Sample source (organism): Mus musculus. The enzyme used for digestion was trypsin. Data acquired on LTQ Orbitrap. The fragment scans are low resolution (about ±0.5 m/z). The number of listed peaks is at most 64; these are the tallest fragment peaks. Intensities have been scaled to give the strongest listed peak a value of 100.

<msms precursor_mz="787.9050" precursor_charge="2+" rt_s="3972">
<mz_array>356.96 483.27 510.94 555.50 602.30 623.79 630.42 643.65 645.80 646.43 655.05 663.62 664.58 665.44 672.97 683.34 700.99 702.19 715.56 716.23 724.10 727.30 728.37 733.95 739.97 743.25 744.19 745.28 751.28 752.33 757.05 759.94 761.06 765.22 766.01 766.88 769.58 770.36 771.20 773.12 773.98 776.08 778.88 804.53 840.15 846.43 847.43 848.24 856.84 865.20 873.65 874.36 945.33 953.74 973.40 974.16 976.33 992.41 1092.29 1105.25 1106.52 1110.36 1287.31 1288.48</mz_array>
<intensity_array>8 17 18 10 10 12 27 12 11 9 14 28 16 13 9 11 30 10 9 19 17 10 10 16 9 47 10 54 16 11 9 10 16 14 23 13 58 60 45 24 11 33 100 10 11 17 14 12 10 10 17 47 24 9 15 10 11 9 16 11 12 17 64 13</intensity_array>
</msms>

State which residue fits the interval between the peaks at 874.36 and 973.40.
The peaks are 99.04 apart, matching valine (V) with residue mass 99.07.

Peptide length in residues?
Length: 13 residues.

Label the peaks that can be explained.
483.27: y4, 630.42: y5, 743.25: y6, 874.36: y7, 973.40: y8, 1110.36: y9, 602.30: b5, 945.33: b8, 1092.29: b9, 778.88: prec-H2O^2, 744.19: y6 13C

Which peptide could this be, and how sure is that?
TFTDHVMLFTQTK(+6) [confident, 99%]

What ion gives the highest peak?
m/z 778.88 is assigned as prec-H2O^2, that is, the whole peptide after loss of water.

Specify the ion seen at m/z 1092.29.
The ion b9 gives the peak at m/z 1092.29; it corresponds to the first 9 residues (TFTDHVMLF), charge 1+.

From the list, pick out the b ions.
b5, b8 and b9.

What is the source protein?
Probable ATP-dependent RNA helicase DDX27 (Ddx27, Q921N6), residues 427 to 439.